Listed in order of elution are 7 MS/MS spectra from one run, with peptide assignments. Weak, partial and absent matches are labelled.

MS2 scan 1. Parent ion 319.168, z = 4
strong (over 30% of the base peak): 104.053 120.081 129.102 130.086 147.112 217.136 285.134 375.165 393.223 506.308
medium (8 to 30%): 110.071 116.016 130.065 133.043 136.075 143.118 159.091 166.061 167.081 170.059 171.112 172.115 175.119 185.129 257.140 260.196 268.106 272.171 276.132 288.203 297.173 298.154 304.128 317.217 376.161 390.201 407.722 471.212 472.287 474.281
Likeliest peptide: FHWKPTC[+57.0215]GIK [99%]
Monoisotopic mass: 1272.6437 Da
Fragment annotation: 120.081: immonium F | 147.112: y1 | 130.086: y1-NH3 | 285.134: b2 | 393.223: y7-H2O++ | 129.102: y1-H2O | 110.071: immonium H | 317.217: y3 | 143.118: GI-CO internal | 257.140: a2 | 471.212: b3 | 171.112: GI internal | 260.196: y2 | 133.043: immonium C(cam) | 159.091: immonium W | 390.201: b6-H2O++

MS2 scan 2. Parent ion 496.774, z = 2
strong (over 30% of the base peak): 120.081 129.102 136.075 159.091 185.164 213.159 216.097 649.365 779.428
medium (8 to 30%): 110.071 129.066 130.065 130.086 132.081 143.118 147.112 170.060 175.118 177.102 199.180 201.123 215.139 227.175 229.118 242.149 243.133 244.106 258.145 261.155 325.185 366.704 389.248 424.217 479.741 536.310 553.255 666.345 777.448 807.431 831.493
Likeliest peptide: TNLQFLEK [90%]
Monoisotopic mass: 991.5338 Da
Fragment annotation: 120.081: immonium F | 216.097: b2 | 129.102: y1-H2O | 147.112: y1 | 536.310: y4 | 777.448: y6 | 258.145: y2-H2O | 130.086: y1-NH3

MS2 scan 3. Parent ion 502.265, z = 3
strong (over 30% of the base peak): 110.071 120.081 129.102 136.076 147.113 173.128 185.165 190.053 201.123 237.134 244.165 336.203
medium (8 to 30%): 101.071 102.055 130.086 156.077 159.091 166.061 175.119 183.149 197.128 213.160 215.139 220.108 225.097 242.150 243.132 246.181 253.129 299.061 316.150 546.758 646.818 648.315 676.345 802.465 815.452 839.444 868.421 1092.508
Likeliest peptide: VLTVSHGYSWEVK [90%]
Monoisotopic mass: 1503.7722 Da
Fragment annotation: 136.076: immonium Y | 185.165: a2 | 147.113: y1 | 129.102: y1-H2O | 110.071: immonium H | 246.181: y2 | 130.086: y1-NH3 | 213.160: b2 | 546.758: y9++ | 646.818: y11++ | 159.091: immonium W | 868.421: y7 | 839.444: b8-H2O | 1092.508: y9 | 102.055: immonium E

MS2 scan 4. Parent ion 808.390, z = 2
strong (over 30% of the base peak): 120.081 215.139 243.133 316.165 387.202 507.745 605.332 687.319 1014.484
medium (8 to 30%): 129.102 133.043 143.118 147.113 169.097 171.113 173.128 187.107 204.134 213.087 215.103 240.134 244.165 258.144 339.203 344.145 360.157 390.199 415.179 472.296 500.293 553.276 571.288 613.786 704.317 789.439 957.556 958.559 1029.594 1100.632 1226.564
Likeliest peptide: IEFPDPNVANENEK [90%]
Monoisotopic mass: 1614.7526 Da
Fragment annotation: 243.133: b2 | 1014.484: y9 | 120.081: immonium F | 507.745: y9++ | 215.139: a2 | 687.319: y12++ | 1226.564: b11 | 613.786: y11++ | 143.118: VA-CO internal | 171.113: VA internal | 129.102: y1-H2O | 213.087: PD internal | 147.113: y1 | 704.317: y6 | 360.157: FPD internal | 258.144: y2-H2O | 390.199: b3

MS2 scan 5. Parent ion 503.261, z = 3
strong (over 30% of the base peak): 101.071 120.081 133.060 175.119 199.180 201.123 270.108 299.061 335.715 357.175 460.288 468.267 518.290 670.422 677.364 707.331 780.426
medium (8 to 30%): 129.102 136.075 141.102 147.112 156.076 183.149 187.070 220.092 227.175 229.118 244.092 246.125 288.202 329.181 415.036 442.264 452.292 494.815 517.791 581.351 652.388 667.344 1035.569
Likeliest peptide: VESELSSVC[+57.0215]SGILK [60%] or other [40%]
Fragment annotation: 201.123: a2 | 677.364: y6 | 229.118: b2 | 129.102: y1-H2O | 147.112: y1
Probable second peptide in the scan: LDQLPGDIAIGHVR, charge 3, m/z 501.95; its peaks: 175.119: y1 | 357.175: b3 | 468.267: y4 | 581.351: y5 | 652.388: y6

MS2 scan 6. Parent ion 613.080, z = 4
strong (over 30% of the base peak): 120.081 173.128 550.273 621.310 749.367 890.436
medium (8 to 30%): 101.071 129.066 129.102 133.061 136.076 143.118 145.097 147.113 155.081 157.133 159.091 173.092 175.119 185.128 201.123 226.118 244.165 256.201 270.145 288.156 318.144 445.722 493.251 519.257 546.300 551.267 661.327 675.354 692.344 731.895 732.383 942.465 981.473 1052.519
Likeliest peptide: SGKPIASIC[+57.0215]HGQLILAAADTVNGR [60%] or other [40%]
Fragment annotation: 675.354: b13++ | 661.327: y6 | 175.119: y1 | 101.071: immonium Q | 731.895: b14++ | 546.300: y5
Probable second peptide in the scan: SISISVAGGGGGFGAAGGFGGR, charge 3, m/z 613.64; its peaks: 201.123: b2 | 288.156: b3 | 493.251: y5 | 550.273: y6 | 621.310: y7 | 692.344: y8 | 749.367: y9

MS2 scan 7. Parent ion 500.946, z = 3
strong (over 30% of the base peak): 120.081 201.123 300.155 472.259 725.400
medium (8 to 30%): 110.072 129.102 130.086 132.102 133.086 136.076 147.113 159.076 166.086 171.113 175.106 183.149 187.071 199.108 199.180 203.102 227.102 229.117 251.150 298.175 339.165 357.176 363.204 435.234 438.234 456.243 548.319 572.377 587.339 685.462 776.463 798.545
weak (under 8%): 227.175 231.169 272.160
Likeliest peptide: DIPTVHIPGVPPMK [90%]
Monoisotopic mass: 1499.8170 Da
Fragment annotation: 201.123: a2 | 472.259: y4 | 725.400: y7 | 435.234: PTVH internal | 363.204: y7++ | 548.319: PTVHI internal | 147.113: y1 | 130.086: y1-NH3 | 298.175: a3 | 129.102: y1-H2O | 229.117: b2 | 110.072: immonium H

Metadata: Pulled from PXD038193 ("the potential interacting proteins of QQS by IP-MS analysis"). In terms of species, the sample is from Arabidopsis thaliana. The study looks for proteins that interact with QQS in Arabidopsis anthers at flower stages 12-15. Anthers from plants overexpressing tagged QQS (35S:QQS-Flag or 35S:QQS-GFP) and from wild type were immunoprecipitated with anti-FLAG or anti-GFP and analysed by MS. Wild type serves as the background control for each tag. Sample conditions: material: anthers; time: flower stage 12-15; genotype: wild type; extract: anti-FLAG immunoprecipitation. Protease for the digest: trypsin. For these measurements the instrument was LTQ and fragmentation was done by HCD.